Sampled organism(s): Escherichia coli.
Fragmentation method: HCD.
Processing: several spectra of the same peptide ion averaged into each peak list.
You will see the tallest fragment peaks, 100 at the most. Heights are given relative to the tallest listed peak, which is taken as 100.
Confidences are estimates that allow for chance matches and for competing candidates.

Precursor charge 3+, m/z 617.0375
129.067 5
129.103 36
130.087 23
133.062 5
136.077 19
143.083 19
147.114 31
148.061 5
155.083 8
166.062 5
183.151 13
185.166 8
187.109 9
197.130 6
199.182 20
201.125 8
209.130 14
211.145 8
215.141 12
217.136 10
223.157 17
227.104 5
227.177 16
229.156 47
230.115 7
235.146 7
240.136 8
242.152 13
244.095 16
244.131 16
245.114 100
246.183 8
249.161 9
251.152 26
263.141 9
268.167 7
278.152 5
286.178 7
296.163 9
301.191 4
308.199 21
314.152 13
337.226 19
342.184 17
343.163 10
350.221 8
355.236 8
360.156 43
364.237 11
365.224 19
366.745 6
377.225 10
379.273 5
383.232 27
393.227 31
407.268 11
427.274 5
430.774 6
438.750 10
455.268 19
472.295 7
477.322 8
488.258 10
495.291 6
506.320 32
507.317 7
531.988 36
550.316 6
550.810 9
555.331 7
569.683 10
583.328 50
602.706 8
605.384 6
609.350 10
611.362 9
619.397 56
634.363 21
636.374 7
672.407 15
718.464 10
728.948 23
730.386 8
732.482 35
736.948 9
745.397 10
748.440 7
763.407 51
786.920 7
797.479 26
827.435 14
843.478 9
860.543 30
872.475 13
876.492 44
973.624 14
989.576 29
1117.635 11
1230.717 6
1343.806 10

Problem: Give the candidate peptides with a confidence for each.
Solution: [Carbamyl]-VIHILIQLIEKEMVK 0.99

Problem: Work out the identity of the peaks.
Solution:
147.114 → y1
246.183 → y2
377.225 → y3
634.363 → y5
763.407 → y6
876.492 → y7
438.750 → y7 2+
989.576 → y8
495.291 → y8 2+
1117.635 → y9
1230.717 → y10
728.948 → y12 2+
797.479 → y13 2+
531.988 → y13 3+
569.683 → y14 3+
143.083 → b1
393.227 → b3
619.397 → b5
732.482 → b6
366.745 → b6 2+
860.543 → b7
430.774 → b7 2+
973.624 → b8
736.948 → b12 2+
129.103 → y1-H2O
130.087 → y1-NH3
229.156 → y2-NH3
488.258 → y4-H2O
745.397 → y6-H2O
550.316 → y9-H2O 2+
550.810 → y9-NH3 2+
611.362 → prec-NH3 3+
199.182 → internal IL-CO
223.157 → internal IH-CO
227.177 → internal IL
242.152 → internal IQ
251.152 → internal IH
355.236 → internal LIQ
360.156 → internal EMV
364.237 → internal IHI
477.322 → internal IHIL